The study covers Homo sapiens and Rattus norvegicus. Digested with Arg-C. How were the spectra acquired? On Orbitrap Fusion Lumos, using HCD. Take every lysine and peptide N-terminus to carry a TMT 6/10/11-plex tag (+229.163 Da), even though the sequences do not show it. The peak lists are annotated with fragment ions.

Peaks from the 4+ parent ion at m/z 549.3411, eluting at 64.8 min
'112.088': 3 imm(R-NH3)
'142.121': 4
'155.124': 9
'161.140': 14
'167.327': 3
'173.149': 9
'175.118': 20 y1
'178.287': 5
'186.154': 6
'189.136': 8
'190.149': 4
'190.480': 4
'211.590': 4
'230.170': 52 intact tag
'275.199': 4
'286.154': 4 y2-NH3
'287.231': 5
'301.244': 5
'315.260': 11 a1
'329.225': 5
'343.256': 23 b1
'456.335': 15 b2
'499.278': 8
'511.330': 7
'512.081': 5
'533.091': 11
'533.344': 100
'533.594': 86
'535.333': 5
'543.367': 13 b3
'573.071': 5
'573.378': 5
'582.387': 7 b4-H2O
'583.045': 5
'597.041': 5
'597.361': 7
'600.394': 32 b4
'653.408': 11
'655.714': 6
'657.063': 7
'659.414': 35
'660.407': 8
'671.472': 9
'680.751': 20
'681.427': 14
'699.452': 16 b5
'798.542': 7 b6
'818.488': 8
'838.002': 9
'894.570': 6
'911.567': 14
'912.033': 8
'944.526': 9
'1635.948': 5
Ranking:
1. ILSGVVTKM(ox)KMQR, 60%
2. ILSGVVTKMKM(ox)QR, 40%